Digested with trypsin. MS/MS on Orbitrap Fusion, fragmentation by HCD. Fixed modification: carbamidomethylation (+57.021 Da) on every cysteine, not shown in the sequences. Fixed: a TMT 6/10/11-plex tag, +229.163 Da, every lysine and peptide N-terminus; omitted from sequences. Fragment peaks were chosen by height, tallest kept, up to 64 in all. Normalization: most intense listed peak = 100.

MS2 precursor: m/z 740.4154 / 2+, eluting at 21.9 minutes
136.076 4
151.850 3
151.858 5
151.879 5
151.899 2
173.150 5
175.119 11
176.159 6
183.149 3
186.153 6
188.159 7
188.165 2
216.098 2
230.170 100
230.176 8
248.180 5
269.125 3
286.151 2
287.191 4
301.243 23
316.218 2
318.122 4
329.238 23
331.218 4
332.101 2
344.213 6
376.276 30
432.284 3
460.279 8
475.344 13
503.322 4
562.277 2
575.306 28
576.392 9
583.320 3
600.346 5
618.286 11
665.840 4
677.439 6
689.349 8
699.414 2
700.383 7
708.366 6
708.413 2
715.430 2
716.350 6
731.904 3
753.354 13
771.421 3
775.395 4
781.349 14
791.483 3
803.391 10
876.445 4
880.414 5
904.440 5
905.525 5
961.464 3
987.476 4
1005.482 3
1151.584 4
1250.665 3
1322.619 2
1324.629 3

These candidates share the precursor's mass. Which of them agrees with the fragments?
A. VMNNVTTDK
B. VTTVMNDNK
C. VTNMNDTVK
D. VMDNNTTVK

D (VMDNNTTVK). Matching the b and y ions to the spectrum gives 4 for A, 3 for B, 7 for C and 14 for D.

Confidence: confident
Marked peaks: cleaved tag (230.170) | a1 (301.243) | b1 (329.238) | y1 (376.276) | a2 (432.284) | b2 (460.279) | y2 (475.344) | b3 (575.306) | y3 (576.392) | y4 (677.439) | b4 (689.349) | prec-NH3++ (731.904) | a5 (775.395) | y5 (791.483) | b5 (803.391) | a6 (876.445) | b6 (904.440) | y6 (905.525) | b7-H2O (987.476) | b7 (1005.482) | y8 (1151.584)